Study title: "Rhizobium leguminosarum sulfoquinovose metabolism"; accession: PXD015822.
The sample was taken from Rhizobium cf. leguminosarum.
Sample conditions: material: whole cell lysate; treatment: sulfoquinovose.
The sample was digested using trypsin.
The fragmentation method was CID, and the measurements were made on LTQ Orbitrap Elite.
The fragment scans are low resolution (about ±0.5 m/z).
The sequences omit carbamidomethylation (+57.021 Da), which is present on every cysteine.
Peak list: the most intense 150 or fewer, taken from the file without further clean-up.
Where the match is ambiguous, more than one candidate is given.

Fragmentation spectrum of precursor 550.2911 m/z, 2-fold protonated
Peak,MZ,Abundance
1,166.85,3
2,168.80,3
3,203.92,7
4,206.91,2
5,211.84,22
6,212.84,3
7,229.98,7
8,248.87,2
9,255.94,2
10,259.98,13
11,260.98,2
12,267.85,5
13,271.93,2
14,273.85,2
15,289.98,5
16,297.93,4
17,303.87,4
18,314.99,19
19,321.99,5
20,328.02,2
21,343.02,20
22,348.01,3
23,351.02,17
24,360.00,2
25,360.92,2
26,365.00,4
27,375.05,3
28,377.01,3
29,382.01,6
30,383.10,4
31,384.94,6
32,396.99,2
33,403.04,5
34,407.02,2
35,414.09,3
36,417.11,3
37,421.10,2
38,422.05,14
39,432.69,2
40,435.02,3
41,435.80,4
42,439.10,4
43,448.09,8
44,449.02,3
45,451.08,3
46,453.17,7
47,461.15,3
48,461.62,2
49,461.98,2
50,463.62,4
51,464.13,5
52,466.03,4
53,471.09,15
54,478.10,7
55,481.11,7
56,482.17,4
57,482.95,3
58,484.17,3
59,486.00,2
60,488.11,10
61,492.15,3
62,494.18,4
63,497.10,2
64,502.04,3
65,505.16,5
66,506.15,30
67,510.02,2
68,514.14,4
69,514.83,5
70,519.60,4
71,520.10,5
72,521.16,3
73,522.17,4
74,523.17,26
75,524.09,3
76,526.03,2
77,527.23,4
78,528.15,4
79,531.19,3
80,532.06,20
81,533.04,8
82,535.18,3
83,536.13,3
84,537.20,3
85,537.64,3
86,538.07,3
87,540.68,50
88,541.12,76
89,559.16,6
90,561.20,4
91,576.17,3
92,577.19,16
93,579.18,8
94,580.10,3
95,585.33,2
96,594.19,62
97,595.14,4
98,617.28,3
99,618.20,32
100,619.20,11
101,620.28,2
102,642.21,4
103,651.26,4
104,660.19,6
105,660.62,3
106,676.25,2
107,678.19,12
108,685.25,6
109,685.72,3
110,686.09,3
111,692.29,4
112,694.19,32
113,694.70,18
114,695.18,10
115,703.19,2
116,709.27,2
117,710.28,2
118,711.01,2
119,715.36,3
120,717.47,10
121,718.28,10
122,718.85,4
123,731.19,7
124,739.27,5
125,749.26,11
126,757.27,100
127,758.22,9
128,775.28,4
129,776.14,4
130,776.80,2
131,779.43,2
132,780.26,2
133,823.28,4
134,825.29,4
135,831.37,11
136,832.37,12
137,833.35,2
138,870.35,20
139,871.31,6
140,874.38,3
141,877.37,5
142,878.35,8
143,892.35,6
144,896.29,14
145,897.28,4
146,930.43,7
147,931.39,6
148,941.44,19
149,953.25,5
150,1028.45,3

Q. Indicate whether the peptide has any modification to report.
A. Negative.

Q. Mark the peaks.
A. y2 = 203.92, b3 = 229.98, a4 = 314.99, b4 = 343.02, y3 = 351.02, y4 = 422.05, y9 2+ = 471.09, b5-H2O = 488.11, y5-H2O = 505.16, b5 = 506.15, y5 = 523.17, y5 M+1 = 524.09, precursor-H2O 2+ = 541.12, b6-H2O = 559.16, y6-H2O = 576.17, b6 = 577.19, y6 = 594.19, y6 M+1 = 595.14, b7-H2O = 660.19, b7 = 678.19, y7-H2O = 739.27, b8 = 749.26, y7 = 757.27, y7 M+1 = 758.22, y8 = 870.35, y8 M+1 = 871.31, b9-H2O = 878.35, b9 = 896.29, b9 M+1 = 897.28, y9 = 941.44, y10 = 1028.45

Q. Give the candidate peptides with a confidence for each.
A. ASALYATAFGK [firm]

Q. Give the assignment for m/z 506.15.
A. m/z 506.15, ion b5, the first 5 residues (ASALY), charge 1+.

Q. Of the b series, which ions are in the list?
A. b3, b4, b5, b6, b7, b8 and b9.

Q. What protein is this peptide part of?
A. mannose-1-phosphate guanylyltransferase (ELH90_20180, A0A7M3DYP0, Rhizobium leguminosarum), residues 19 to 29; the same sequence is also encoded elsewhere (other genes: 13).

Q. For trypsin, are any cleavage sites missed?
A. No site was missed.